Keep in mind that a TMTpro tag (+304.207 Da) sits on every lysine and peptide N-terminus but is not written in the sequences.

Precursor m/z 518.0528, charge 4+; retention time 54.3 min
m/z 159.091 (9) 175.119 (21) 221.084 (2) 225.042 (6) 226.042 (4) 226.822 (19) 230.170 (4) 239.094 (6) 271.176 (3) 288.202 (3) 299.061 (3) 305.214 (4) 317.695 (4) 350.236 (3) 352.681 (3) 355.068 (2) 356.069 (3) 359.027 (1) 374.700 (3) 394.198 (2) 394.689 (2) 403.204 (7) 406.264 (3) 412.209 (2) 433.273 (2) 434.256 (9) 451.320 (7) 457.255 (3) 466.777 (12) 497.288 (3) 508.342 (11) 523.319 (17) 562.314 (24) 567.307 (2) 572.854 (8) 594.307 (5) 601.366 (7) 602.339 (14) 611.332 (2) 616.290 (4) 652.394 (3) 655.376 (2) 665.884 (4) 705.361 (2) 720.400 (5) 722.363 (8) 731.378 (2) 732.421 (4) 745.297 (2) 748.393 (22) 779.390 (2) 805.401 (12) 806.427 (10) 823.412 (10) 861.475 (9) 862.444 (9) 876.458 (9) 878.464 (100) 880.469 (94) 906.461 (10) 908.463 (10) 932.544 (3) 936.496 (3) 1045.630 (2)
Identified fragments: {"y1+ +K": 451.320, "y2+ +G": 508.342, "y4+ +GS": 652.394, "b6+": 932.544, "b6++": 466.777, "b7+ +L": 1045.630, "b7++": 523.319, "b8++ +V": 572.854, "b9++ +G": 601.366, "b10++ +E": 665.884, "y4-H2O++": 317.695, "y7-NH3+": 908.463, "tag ion": 305.214}
Assignment: RGETIALVGESGSGK (low) / RGETLAIVGESGSGK (low)
Neutral mass: 2068.182 Da

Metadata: Protease used: trypsin. Tandem mass spectra were obtained on Orbitrap Fusion Lumos.